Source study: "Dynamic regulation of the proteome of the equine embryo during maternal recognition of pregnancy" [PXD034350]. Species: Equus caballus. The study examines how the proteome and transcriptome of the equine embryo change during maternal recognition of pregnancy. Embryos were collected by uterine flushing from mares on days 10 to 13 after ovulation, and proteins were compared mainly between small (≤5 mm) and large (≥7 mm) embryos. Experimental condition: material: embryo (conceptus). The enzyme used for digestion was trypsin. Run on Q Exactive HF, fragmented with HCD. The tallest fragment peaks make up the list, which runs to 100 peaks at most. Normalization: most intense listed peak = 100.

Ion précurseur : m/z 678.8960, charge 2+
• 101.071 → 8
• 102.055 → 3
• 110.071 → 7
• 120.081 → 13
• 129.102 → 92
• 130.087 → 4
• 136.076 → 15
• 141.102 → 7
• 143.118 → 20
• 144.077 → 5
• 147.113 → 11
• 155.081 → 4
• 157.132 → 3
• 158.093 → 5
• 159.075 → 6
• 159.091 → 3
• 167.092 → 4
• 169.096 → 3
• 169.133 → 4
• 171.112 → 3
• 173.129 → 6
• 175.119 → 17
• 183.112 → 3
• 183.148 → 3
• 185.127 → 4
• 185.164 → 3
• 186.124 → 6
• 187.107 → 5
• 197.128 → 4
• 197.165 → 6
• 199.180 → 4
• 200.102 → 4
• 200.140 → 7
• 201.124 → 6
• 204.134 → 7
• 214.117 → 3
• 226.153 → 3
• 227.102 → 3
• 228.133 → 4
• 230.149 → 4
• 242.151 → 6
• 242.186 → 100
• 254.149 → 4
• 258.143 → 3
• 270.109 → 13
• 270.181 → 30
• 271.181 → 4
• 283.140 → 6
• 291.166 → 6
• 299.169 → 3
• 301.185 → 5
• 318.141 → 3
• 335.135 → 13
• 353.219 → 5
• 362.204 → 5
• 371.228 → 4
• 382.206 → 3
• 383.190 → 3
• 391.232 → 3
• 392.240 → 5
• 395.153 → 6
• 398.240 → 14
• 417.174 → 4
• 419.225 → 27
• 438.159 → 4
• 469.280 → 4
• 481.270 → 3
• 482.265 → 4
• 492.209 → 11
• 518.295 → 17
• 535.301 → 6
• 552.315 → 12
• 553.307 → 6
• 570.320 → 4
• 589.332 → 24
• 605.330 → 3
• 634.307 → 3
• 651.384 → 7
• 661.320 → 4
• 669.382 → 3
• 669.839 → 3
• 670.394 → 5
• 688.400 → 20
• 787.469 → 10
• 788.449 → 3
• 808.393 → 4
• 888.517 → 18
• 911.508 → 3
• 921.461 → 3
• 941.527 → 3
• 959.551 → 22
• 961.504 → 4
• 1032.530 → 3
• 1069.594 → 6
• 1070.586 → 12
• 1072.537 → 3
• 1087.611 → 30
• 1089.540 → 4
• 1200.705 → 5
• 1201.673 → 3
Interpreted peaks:
| m/z | ion |
|---|---|
| 147.113 | y(1) +K |
| 291.166 | y(3) +GS |
| 362.204 | y(4) +A |
| 419.225 | y(5) +G |
| 518.295 | y(6) +V |
| 589.332 | y(7) +A |
| 688.400 | y(8) +V |
| 787.469 | y(9) +V |
| 888.517 | y(10) +T |
| 959.551 | y(11) +A |
| 1087.611 | y(12) +Q |
| 1200.705 | y(13) +L |
| 270.181 | b(2) +(cam)-VL |
| 398.240 | b(3) +Q |
| 469.280 | b(4) +A |
| 570.320 | b(5) +T |
| 130.087 | y(1)-NH3 |
| 1069.594 | y(12)-H2O |
| 1070.586 | y(12)-NH3 |
| 535.301 | y(12)-H2O++ |
| 552.315 | b(5)-H2O |
| 651.384 | b(6)-H2O |
| 129.102 | a(1) |
| 242.186 | a(2) |
| 143.118 | internal-VA-CO |
| 171.112 | internal-VA |
| 173.129 | internal-TV-CO |
| 183.112 | internal-TV-H2O |
| 200.102 | internal-QA |
| 201.124 | internal-TV |
| 228.133 | internal-AVG |
| 242.151 | internal-LQ |
| 299.169 | internal-AVGA |
| 371.228 | internal-ATVV |
| 101.071 | immonium Q |
Leading candidate: (cam)-VLQATVVAVGAGSK
Confidence: 85%
Modifications: carbamidomethylation on the N-terminus; Precursor error: +0.1 ppm; Matched intensity: 63%; From protein: 10 kDa heat shock protein, mitochondrial (HSPE1, A0A9L0SWR6); Protein positions: 41-54; Taxon: Equus caballus; Measured neutral mass: 1355.777 Da